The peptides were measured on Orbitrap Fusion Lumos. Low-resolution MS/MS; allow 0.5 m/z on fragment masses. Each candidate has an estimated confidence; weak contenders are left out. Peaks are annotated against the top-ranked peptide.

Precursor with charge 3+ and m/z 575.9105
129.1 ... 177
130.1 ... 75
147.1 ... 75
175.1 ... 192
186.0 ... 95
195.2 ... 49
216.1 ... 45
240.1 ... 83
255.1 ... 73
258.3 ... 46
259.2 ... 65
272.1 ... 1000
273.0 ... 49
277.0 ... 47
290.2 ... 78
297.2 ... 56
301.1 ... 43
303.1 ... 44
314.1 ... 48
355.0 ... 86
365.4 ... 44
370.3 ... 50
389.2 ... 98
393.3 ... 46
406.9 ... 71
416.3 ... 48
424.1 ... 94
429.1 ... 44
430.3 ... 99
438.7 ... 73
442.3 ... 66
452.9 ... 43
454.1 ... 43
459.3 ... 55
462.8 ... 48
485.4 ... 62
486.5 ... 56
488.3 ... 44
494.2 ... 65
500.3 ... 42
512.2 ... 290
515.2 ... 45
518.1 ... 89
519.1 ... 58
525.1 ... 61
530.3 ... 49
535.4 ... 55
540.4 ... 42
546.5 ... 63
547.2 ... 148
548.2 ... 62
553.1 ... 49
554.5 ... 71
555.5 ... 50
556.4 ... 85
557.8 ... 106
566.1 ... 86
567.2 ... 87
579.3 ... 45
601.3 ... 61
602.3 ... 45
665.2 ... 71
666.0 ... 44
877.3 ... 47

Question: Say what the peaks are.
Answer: 129.1: b(2), 175.1: y(1), 186.0: b(3), 272.1: y(2)-H2O, 290.2: y(2), 314.1: b(4), 389.2: y(3), 424.1: b(5)-H2O, 442.3: b(5), 518.1: y(4), 665.2: y(5)

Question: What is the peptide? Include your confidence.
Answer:
1. GAGQQQSQEM(+15.99)M(+15.99)EVDR (confidence 99%)

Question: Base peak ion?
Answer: Peak m/z 272.1 -> y(2)-H2O: the last 2 residues (DR), charge 1+ after loss of water.

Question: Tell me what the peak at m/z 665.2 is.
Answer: What appears at m/z 665.2 is y(5), namely the last 5 residues (MEVDR), charge 1+.

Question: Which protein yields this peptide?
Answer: Protein phosphatase 1 regulatory subunit 7 (Ppp1r7, Q5HZV9), residues 6 to 20.